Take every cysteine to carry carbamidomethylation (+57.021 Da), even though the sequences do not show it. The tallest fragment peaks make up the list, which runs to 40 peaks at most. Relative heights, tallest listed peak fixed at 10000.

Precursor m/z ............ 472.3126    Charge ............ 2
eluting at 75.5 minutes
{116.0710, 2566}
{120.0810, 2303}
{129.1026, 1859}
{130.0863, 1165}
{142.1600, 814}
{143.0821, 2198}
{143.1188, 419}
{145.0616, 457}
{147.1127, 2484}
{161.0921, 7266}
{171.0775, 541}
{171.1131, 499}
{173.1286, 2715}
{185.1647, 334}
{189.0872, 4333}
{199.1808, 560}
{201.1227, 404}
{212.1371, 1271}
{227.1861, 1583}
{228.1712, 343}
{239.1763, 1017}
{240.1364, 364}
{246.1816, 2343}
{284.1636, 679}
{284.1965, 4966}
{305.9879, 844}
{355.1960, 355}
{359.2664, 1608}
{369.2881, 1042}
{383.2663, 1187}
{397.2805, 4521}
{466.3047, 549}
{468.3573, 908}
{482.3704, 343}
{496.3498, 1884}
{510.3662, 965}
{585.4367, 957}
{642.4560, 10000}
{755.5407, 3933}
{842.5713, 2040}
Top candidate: TSIGLLLVK - secure, 99%
Matched intensity: 71%
Bonds covered: 7 of 8
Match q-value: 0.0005
From protein: Hydrolase, NUDIX family (nudF, Q18B82)
Ions assigned: y6 642.4560 | a2 161.0921 | internal-IGL 284.1965 | internal-IGLL 397.2805 | b2 189.0872 | y7 755.5407 | internal-SI-CO 173.1286 | y1 147.1127 | y2 246.1816 | y8 842.5713 | y1-H2O 129.1026 | y3 359.2664 | y1-NH3 130.0863 | y5 585.4367 | b3-H2O 284.1636 | b2-H2O 171.0775 | internal-IG 171.1131 | internal-IG-CO 143.1188 | internal-SI 201.1227 | y2-H2O 228.1712

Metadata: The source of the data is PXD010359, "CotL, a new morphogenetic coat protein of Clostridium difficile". The sample derives from Clostridioides difficile 630. Recorded for this sample: strain: 630; material: spores; extract: total spore proteins, urea 8 M. Protein digestion was performed with trypsin. The measurements used Q Exactive HF as the mass spectrometer and HCD for fragmentation.